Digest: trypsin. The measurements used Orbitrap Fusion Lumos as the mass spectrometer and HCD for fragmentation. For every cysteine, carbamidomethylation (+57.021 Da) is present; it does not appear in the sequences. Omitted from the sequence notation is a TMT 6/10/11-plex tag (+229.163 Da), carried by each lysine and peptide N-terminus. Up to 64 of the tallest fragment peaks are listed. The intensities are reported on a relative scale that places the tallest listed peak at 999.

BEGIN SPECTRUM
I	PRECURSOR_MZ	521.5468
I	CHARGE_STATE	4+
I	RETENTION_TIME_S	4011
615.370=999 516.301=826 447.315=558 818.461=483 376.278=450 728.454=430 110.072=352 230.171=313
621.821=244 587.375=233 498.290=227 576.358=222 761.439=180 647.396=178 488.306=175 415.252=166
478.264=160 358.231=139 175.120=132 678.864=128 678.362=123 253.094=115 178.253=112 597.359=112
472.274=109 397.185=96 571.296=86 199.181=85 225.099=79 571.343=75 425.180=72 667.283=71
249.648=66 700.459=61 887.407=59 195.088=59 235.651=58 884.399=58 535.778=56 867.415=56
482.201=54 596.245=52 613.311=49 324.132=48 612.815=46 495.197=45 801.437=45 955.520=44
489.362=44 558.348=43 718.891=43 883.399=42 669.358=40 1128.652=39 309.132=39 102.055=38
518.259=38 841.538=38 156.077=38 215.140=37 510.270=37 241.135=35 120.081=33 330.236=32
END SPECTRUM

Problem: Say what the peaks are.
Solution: y1 +K 376.28; y2 +A 447.32; y3 +E 576.36; y4 +A 647.40; y5 +N 761.44; y6 +G 818.46; y7 +H 955.52; y7++ 478.26; y8++ +D 535.78; y9++ +A 571.30; y10++ +T 621.82; y11++ +I 678.36; b1 +Q 358.23; b2 +G 415.25; b3 +T 516.30; b4 +V 615.37; b5 +I 728.45; b6 +I 841.54; b9 +TAD 1128.65; b12++ +HGN 718.89; y3-H2O 558.35; y6-NH3 801.44; y10-H2O++ 612.82; y10-NH3++ 613.31; y11-H2O++ 669.36; b3-H2O 498.29; b4-H2O 597.36; a1 330.24; a3 488.31; a4 587.38; a5 700.46; int HG 195.09; int IT 215.14; int DH-CO 225.10; int DH 253.09; int HGN 309.13; int ADH 324.13; int TADH 425.18; Imm-E 102.06; Imm-H 110.07; intact tag 230.17; y11++ iso1 678.86

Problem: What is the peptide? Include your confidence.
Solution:
  QGTVIITADHGNAEAK: 99%

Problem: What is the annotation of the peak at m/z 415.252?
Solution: The m/z 415.252 peak is b2, meaning the first 2 residues (QG), charge 1+.

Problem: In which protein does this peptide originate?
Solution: 2,3-bisphosphoglycerate-independent phosphoglycerate mutase (gpmI, B8FXW0), residues 433 to 448.